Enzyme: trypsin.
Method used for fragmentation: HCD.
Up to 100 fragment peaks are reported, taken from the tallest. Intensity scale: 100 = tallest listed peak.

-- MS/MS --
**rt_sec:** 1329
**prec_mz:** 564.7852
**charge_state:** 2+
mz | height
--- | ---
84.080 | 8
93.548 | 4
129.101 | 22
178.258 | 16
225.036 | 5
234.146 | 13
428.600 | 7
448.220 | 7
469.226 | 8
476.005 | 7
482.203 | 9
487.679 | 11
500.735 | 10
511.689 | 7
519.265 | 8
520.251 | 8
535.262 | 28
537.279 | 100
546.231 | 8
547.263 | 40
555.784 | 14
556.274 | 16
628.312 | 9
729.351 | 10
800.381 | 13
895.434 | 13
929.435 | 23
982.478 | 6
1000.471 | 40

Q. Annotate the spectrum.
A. y2 +SK (234.146) | y6 (628.312) | y7 +T (729.351) | y8 +A (800.381) | y9 +E (929.435) | y10 +A (1000.471) | y10^2 (500.735) | b9 (895.434) | b9^2 (448.220) | b10 +S (982.478) | y1-H2O (129.101) | p-H2O^2 (555.784) | p-NH3^2 (556.274) | imm K-NH3 (84.080)

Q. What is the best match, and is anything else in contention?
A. KAEATGEAHSK (prob. 99%)

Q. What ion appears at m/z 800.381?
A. m/z 800.381 represents y8, namely the last 8 residues (ATGEAHSK), charge 1+.

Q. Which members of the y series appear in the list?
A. y2, y6, y7, y8, y9 and y10.